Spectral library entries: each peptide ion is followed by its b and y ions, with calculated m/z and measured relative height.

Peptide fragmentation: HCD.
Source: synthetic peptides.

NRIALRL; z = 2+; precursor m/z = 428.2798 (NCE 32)
132.102 0.25 = y1
228.140 0.03 = b4^2
271.151 0.25 = b2
288.203 0.10 = y2
362.732 0.53 = b6^2
371.258 0.05 = y6^2
384.235 0.09 = b3
401.287 0.17 = y3
455.272 0.56 = b4
472.324 1.00 = y4
568.357 0.70 = b5
585.408 0.96 = y5

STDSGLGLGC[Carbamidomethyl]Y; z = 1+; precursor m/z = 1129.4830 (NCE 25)
304.114 0.03 = b3
342.112 0.26 = y2
391.146 0.03 = b4
399.133 0.30 = y3
448.167 0.10 = b5
512.217 0.22 = y4
561.251 0.21 = b6
569.239 1.00 = y5
618.273 0.52 = b7
682.323 0.37 = y6
731.357 0.81 = b8
739.344 0.33 = y7
788.378 0.29 = b9
826.376 0.20 = y8
941.403 0.11 = y9
948.409 0.32 = b10

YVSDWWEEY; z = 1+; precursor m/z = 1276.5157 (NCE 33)
182.081 0.12 = y1
263.139 0.63 = b2
311.124 0.11 = y2
465.198 1.00 = b4
626.246 0.14 = y4
651.277 0.64 = b5
837.357 0.71 = b6
966.399 0.37 = b7

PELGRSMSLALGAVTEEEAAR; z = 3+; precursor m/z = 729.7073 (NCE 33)
175.119 0.32 = y1
227.103 0.21 = b2
317.193 0.14 = y3
340.187 0.06 = b3
386.195 0.06 = b7^2
429.711 0.15 = b8^2
446.236 0.13 = y4
486.253 0.21 = b9^2
521.771 0.27 = b10^2
575.278 0.30 = y5
606.824 0.14 = b12^2
642.342 0.06 = b13^2
704.321 0.29 = y6
742.401 0.04 = b15^2
771.382 0.07 = b7
805.369 1.00 = y7
858.414 0.16 = b8
904.437 0.43 = y8
924.468 0.07 = y18^2
971.498 0.20 = b9
975.474 0.16 = y9
981.010 0.07 = y19^2
1032.496 0.65 = y10
1042.535 0.44 = b10
1045.531 0.05 = y20^2
1145.580 0.14 = y11
1155.619 0.07 = b11
1212.641 0.08 = b12
1283.678 0.12 = b13

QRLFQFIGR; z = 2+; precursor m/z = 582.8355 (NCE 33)
175.119 1.00 = y1
232.140 0.41 = y2
285.167 0.25 = b2
337.193 0.16 = b5^2
345.224 0.25 = y3
398.251 0.09 = b3
492.293 0.53 = y4
518.806 0.16 = y8^2
545.319 0.19 = b4

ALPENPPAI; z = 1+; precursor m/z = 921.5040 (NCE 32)
300.192 0.14 = y3
397.245 1.00 = y4
511.287 0.05 = y5
525.267 0.01 = b5
622.320 0.01 = b6
737.383 0.09 = y7

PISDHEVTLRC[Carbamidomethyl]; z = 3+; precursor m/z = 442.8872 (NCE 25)
179.048 0.22 = y1
211.144 0.16 = b2
275.635 0.27 = b5^2
335.150 0.14 = y2
340.156 0.54 = b6^2
389.690 0.16 = b7^2
413.203 0.10 = b4
448.234 0.21 = y3
457.729 0.20 = y7^2
515.243 0.09 = y8^2
549.281 0.69 = y4
550.262 0.37 = b5
558.759 1.00 = y9^2
615.301 0.65 = y10^2
648.350 0.41 = y5
679.305 0.08 = b6
777.392 0.21 = y6

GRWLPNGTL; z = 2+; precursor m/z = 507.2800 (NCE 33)
132.102 0.37 = y1
214.130 0.13 = b2
233.150 0.17 = y2
305.677 0.06 = b5^2
391.209 0.08 = b7^2
400.209 0.15 = b3
501.267 0.21 = y5
513.293 1.00 = b4
610.346 0.03 = b5
724.389 0.34 = b6
781.410 0.41 = b7
882.458 0.17 = b8

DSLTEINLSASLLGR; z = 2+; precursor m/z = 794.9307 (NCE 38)
175.119 0.16 = y1
203.066 0.21 = b2
232.140 0.22 = y2
316.150 0.10 = b3
345.224 0.13 = y3
417.198 0.14 = b4
458.309 0.09 = y4
545.341 0.19 = y5
546.241 0.08 = b5
616.378 0.25 = y6
659.325 0.03 = b6
703.410 0.75 = y7
816.494 0.36 = y8
886.452 0.01 = b8
930.537 1.00 = y9
1043.621 0.60 = y10
1172.663 0.32 = y11
1273.711 0.25 = y12

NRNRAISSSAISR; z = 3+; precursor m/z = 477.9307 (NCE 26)
175.119 0.74 = y1
262.151 0.13 = y2
267.156 0.06 = y5^2
271.151 0.56 = b2
306.670 0.15 = b5^2
310.672 0.08 = y6^2
354.188 0.05 = y7^2
363.212 0.09 = b6^2
375.235 0.25 = y3
406.728 0.15 = b7^2
446.272 0.32 = y4
450.244 0.11 = b8^2
493.760 0.17 = b9^2
529.279 0.65 = b10^2
533.304 0.46 = y5
581.320 0.47 = y11^2
585.821 1.00 = b11^2
620.336 0.46 = y6
629.337 0.94 = b12^2
707.368 0.63 = y7
820.452 0.15 = y8
891.489 0.15 = y9